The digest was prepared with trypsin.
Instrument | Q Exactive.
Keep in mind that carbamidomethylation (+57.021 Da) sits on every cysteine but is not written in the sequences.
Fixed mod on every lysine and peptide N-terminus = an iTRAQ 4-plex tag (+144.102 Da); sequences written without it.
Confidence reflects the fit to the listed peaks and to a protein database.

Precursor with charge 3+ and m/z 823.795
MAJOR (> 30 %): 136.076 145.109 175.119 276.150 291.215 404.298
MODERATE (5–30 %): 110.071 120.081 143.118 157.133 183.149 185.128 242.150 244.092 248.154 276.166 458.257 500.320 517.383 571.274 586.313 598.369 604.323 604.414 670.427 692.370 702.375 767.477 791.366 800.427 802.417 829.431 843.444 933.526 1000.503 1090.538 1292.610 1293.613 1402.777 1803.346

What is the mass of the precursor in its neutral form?
The calculation (m/z − 1.00728) × 3 returns 2468.363 Da.

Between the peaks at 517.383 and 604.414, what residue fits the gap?
The gap comes to 87.031. The residue that fits is serine (S), residue mass 87.032.

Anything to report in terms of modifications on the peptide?
Modifications to report: none.

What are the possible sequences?
  MLSQPLKDSDAEVYSIIK	0.99

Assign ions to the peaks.
imm. Y = 136.076 | intact tag = 145.109 | a1 = 248.154 | b1 = 276.150 | y1 = 291.215 | y2 = 404.298 | b3-H2O = 458.257 | y3 = 517.383 | b4-H2O = 586.313 | internal PLKD = 598.369 | b4 = 604.323 | y4 = 604.414 | b10++ = 702.375 | y5 = 767.477 | internal PLKDSD = 800.427 | b12++ = 802.417 | b13-NH3++ = 843.444 | y14++ = 933.526

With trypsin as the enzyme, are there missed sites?
1 (after K7).

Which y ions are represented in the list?
y1, y2, y3, y4, y5 and y14.